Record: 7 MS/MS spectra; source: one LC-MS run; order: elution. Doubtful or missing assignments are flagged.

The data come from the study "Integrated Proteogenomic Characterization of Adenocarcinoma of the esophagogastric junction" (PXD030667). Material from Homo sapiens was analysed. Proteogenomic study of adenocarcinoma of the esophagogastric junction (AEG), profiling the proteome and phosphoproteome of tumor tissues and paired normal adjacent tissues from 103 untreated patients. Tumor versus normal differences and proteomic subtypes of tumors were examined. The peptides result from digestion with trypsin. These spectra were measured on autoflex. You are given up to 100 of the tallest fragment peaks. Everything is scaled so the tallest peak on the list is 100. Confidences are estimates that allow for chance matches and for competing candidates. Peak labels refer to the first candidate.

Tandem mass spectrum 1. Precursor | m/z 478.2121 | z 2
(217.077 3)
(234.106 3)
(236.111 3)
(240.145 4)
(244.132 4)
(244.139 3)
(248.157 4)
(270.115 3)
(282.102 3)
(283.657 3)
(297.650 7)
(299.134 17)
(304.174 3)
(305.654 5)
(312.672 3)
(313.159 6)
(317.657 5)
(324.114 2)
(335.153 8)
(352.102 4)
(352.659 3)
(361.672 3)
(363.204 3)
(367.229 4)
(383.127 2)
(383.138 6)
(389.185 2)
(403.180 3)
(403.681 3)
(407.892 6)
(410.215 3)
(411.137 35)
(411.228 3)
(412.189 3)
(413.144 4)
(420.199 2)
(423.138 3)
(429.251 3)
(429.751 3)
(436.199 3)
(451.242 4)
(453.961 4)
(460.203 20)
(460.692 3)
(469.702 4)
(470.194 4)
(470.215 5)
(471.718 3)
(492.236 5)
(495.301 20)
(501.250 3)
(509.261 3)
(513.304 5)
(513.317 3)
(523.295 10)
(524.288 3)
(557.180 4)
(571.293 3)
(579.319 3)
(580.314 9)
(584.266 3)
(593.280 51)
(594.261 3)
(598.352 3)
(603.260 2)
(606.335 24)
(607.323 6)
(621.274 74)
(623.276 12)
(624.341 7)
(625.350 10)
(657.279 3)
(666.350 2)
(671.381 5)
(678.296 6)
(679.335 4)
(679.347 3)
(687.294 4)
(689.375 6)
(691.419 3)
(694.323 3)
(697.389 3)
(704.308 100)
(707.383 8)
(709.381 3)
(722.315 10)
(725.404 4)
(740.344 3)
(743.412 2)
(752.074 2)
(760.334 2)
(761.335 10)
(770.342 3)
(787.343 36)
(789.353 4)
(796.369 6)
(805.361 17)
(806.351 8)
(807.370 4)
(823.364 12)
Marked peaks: 234.106 (y2 +TN), 335.153 (y3 +T), 244.139 (b2 +SR), 411.137 (b3 +S[Phospho]), 621.274 (b5 +PI), 722.315 (b6 +T), 361.672 (b6(2+)), 823.364 (b7 +T), 412.189 (b7(2+)), 313.159 (b3-H3PO4), 410.215 (b4-H3PO4), 523.295 (b5-H3PO4), 603.260 (b5-H2O), 624.341 (b6-H3PO4), 704.308 (b6-H2O), 312.672 (b6-H3PO4(2+)), 352.659 (b6-H2O(2+)), 725.404 (b7-H3PO4), 805.361 (b7-H2O), 806.351 (b7-NH3), 363.204 (b7-H3PO4(2+)), 403.180 (b7-H2O(2+)), 403.681 (b7-NH3(2+)), 383.138 (a3), 593.280 (a5), 694.323 (a6), 469.702 (precursor-NH3(2+))
What it could be:
1. SRS[Phospho]PITTN, probability 0.98
Theoretical neutral mass: 954.4172 Da | Bond coverage: 5 of 7 | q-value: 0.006 | Protein's organism: Homo sapiens

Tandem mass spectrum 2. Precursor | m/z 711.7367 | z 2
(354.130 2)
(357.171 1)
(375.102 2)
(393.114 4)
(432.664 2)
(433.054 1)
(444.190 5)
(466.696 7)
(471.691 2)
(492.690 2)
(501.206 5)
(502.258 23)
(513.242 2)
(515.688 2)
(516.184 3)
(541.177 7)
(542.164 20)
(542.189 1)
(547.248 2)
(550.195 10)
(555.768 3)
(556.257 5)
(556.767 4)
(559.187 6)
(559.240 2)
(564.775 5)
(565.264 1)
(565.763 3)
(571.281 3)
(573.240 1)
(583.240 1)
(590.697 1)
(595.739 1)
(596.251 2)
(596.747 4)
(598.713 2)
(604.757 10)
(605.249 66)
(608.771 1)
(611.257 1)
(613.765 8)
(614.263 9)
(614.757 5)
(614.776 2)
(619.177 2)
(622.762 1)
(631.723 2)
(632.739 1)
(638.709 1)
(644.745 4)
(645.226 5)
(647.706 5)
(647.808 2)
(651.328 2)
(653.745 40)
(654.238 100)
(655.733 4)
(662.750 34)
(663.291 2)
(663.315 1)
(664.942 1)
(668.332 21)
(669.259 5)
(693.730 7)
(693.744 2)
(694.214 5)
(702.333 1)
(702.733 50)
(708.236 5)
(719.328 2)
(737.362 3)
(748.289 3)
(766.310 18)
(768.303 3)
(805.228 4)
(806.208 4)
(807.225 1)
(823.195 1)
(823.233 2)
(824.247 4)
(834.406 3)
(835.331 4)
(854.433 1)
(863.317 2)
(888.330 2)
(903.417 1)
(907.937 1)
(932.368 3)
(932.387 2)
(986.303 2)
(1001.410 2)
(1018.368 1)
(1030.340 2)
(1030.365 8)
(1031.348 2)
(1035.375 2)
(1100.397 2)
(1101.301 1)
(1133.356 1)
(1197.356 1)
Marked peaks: 502.258 (y4), 669.259 (y5 +S[Phospho]), 766.310 (y6 +P), 1030.365 (y8 +PS[Phospho]), 515.688 (y8(2+)), 1197.356 (y9 +S[Phospho]), 647.706 (y10(2+) +P), 393.114 (b3 +QPS[Phospho]), 571.281 (y5-H3PO4), 668.332 (y6-H3PO4), 748.289 (y6-H2O), 835.331 (y7-H3PO4), 932.387 (y8-H3PO4), 466.696 (y8-H3PO4(2+)), 550.195 (y9-H3PO4(2+)), 598.713 (y10-H3PO4(2+)), 638.709 (y10-H2O(2+)), 375.102 (b3-H2O), 559.187 (b5-H3PO4), 823.233 (b7-H3PO4), 1101.301 (b9-H2O), 662.750 (precursor-H3PO4(2+)), 702.733 (precursor-H2O(2+))
What it could be:
1. QPS[Phospho]PS[Phospho]PS[Phospho]PTER, probability 0.99
Theoretical neutral mass: 1421.4667 Da | Bond coverage: 6 of 10 | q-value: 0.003 | Protein's organism: Homo sapiens

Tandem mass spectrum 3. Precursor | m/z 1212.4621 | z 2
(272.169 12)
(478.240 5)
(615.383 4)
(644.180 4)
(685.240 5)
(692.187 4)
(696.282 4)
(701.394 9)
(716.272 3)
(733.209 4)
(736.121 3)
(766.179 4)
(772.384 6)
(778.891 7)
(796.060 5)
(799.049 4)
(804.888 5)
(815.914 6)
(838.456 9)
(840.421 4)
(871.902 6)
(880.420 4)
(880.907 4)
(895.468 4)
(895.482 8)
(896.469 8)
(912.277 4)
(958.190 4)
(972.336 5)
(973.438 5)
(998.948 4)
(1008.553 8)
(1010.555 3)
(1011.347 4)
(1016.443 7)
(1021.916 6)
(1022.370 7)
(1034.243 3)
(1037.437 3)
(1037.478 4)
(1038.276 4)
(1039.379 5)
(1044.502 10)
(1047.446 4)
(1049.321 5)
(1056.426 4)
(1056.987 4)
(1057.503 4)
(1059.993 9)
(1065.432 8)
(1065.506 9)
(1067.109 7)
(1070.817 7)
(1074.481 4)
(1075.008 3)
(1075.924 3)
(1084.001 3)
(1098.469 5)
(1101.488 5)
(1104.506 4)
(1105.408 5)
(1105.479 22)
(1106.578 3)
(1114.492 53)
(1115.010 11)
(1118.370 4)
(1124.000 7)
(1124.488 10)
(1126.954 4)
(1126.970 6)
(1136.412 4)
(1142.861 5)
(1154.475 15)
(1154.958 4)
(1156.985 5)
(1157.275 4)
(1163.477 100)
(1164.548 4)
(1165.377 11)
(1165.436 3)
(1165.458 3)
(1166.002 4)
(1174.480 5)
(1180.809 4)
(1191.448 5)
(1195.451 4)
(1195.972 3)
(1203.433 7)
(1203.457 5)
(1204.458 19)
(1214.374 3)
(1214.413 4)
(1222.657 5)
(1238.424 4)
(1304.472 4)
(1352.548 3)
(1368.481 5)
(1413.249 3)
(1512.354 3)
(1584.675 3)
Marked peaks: 272.169 (y2 +PR), 701.394 (y6), 838.456 (y7 +H), 895.468 (y8 +G), 1008.553 (y9 +L), 840.421 (y15(2+)), 1056.426 (y18-NH3(2+)), 1163.477 (precursor-H3PO4(2+)), 1203.457 (precursor-H2O(2+))
What it could be:
1. T[Phospho]NS[Phospho]S[Phospho]DSERSPDLGHSTQIPR, probability 0.20
2. T[Phospho]NSS[Phospho]DSERS[Phospho]PDLGHSTQIPR, probability 0.20
3. T[Phospho]NS[Phospho]SDSERS[Phospho]PDLGHSTQIPR, probability 0.10
4. T[Phospho]NSSDS[Phospho]ERS[Phospho]PDLGHSTQIPR, probability 0.05
Localization is not certain.

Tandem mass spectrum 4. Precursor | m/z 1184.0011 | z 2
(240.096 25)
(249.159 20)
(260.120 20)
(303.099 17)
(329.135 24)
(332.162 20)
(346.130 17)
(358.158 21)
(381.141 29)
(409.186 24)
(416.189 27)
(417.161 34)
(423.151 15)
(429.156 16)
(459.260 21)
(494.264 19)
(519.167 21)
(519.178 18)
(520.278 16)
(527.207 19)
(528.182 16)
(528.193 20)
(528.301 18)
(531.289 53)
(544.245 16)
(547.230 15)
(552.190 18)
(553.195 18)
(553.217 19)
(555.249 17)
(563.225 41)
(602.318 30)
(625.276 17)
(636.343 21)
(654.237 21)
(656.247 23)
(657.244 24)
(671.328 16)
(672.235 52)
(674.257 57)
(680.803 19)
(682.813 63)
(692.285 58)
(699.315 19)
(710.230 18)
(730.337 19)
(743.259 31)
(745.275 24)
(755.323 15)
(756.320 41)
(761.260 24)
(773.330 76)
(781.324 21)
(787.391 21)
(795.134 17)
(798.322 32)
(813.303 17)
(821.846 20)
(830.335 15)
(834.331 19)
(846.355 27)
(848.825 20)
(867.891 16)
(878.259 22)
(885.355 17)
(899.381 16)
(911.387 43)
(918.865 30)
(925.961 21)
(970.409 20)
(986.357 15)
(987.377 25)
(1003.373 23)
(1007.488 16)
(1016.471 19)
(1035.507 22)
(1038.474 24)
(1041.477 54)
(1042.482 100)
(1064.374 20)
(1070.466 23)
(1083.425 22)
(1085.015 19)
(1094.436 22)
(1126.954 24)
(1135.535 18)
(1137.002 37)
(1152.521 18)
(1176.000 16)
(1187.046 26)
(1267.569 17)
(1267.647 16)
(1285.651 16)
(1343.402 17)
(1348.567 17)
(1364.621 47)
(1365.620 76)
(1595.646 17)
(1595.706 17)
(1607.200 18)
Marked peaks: 531.289 (y4), 602.318 (y5 +A), 1041.477 (y8 +PVY[Phospho]), 1267.569 (y10 +PE), 1364.621 (y11 +P), 682.813 (y11(2+)), 346.130 (b3 +EES), 417.161 (b4 +A), 674.257 (b6 +EQ), 773.330 (b7 +V), 1003.373 (b9 +DD), 1152.521 (y9-H2O), 625.276 (y10-H2O(2+)), 528.193 (b5-H2O), 656.247 (b6-H2O), 657.244 (b6-NH3), 755.323 (b7-H2O), 986.357 (b9-NH3), 1083.425 (b10-NH3), 520.278 (internal PPEPV), 528.182 (internal VY[Phospho]AN), 1365.620 (y11 M+1)
What it could be:
1. EESAEQVDDPPEPVY[Phospho]ANIER, probability 0.90
Theoretical neutral mass: 2365.9951 Da | Bond coverage: 9 of 19 | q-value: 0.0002 | Protein's organism: Homo sapiens

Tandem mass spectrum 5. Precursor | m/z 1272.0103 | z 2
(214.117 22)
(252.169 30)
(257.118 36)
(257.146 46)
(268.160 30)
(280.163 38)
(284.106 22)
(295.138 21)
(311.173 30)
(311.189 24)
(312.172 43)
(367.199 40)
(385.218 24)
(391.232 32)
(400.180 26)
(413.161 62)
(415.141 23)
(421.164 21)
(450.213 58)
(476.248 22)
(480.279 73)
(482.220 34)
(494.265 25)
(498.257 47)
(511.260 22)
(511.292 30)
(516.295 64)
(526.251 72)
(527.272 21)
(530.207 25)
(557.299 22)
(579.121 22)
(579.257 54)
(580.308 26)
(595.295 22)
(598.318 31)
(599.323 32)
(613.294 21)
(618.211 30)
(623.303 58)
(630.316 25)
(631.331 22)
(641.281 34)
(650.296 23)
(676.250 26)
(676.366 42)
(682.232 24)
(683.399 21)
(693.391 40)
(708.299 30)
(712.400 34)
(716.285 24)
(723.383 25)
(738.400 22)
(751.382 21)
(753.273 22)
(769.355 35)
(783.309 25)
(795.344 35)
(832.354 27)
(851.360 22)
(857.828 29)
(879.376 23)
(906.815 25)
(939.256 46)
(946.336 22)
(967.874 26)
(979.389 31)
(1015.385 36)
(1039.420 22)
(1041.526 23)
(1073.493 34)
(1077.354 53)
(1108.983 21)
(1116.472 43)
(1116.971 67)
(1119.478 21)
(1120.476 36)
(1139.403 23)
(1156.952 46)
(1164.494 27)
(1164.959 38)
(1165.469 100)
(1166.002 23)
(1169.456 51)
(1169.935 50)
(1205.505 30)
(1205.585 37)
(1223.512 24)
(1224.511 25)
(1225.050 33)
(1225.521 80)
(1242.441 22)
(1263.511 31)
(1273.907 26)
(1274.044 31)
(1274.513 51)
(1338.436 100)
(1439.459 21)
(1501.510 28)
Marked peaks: 450.213 (y4), 579.257 (y5 +E), 708.299 (y6 +E), 795.344 (y7 +S), 1077.354 (y9 +S[Phospho]D), 1338.436 (y11 +TC[Carbamidomethyl]), 1501.510 (y12 +Y), 1164.959 (y20(2+)), 214.117 (b2 +VN), 311.173 (b3 +P), 511.292 (b5 +VT), 598.318 (b6 +S), 1041.526 (b10), 979.389 (y9-H3PO4), 1139.403 (y10-H3PO4), 494.265 (b5-NH3), 580.308 (b6-H2O), 693.391 (b7-H2O), 599.323 (b6 M+1), 1165.469 (y20(2+) M+1)
What it could be:
1. VNPVTSLSENYTC[Carbamidomethyl]S[Phospho]DSEESSEK selected as M+1, probability 0.80
2. VNPVTSLSENYTC[Carbamidomethyl]SDS[Phospho]EESSEK selected as M+1, probability 0.15
Localization is not certain.
Protein's organism: Homo sapiens

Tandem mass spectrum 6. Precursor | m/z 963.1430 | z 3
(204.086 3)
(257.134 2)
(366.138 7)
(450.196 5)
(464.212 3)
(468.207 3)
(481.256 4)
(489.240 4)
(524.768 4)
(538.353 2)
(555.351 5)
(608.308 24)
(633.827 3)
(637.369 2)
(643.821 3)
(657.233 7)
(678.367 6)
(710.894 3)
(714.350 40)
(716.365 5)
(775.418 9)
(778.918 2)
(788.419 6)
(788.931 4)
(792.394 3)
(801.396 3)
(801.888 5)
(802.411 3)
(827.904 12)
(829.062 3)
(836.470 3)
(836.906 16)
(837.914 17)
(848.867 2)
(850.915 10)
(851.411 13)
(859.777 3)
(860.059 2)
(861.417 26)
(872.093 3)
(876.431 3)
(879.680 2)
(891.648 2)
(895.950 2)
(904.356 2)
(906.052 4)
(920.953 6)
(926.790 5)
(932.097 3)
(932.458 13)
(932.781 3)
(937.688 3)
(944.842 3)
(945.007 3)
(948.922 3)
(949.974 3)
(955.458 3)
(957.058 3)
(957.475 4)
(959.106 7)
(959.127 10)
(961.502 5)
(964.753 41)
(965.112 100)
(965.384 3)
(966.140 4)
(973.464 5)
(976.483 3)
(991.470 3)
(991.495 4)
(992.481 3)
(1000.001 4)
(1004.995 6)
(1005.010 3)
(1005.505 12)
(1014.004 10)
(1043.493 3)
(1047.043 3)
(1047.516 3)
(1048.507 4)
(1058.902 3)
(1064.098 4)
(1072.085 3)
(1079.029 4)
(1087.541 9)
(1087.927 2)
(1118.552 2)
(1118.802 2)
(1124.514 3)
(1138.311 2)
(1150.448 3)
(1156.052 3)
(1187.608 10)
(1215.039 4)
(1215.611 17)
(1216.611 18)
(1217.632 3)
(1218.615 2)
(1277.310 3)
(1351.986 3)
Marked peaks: nothing assigned
What it could be: unassigned

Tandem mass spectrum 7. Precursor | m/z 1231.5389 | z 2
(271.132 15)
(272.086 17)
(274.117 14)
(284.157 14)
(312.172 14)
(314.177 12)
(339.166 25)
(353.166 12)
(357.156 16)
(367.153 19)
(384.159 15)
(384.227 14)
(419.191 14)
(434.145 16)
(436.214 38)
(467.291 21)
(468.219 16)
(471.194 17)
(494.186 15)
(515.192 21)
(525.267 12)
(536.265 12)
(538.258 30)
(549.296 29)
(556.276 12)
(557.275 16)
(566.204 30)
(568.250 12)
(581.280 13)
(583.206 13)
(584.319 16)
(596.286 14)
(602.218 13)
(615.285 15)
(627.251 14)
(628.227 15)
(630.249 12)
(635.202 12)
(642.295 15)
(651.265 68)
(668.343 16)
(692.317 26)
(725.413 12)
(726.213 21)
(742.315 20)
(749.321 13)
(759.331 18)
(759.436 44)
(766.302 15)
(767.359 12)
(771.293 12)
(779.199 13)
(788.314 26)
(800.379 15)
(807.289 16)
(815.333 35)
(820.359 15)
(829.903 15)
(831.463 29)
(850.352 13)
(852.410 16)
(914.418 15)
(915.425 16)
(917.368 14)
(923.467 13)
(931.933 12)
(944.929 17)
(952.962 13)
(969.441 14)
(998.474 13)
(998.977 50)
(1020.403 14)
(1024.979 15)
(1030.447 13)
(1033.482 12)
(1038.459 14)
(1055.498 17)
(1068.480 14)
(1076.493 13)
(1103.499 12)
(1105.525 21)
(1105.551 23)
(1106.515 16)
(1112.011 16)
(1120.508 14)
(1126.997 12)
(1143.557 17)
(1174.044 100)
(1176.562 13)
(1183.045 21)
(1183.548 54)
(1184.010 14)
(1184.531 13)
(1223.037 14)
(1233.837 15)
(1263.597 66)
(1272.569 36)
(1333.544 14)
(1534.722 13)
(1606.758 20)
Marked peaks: 436.214 (y4), 549.296 (y5 +L), 759.436 (y7 +PI), 1105.525 (y10 +C[Carbamidomethyl]DA), 1176.562 (y11 +A), 1263.597 (y12 +S), 767.359 (y15(2+) +GNV), 419.191 (y4-NH3), 272.086 (b3-H3PO4), 726.213 (b6-H2O), 759.331 (b7-H3PO4)
What it could be:
1. DSS[Phospho]LTC[Carbamidomethyl]LAGNVSAC[Carbamidomethyl]DAPILSSSR selected as M+1, probability 0.45
2. DS[Phospho]SLTC[Carbamidomethyl]LAGNVSAC[Carbamidomethyl]DAPILSSSR selected as M+1, probability 0.15
3. DS[Phospho]SLTC[Carbamidomethyl]LAGN[Deamidated]VSAC[Carbamidomethyl]DAPILSSSR, probability 0.15
4. DSSLT[Phospho]C[Carbamidomethyl]LAGNVSAC[Carbamidomethyl]DAPILSSSR selected as M+1, probability 0.15
Protein's organism: Homo sapiens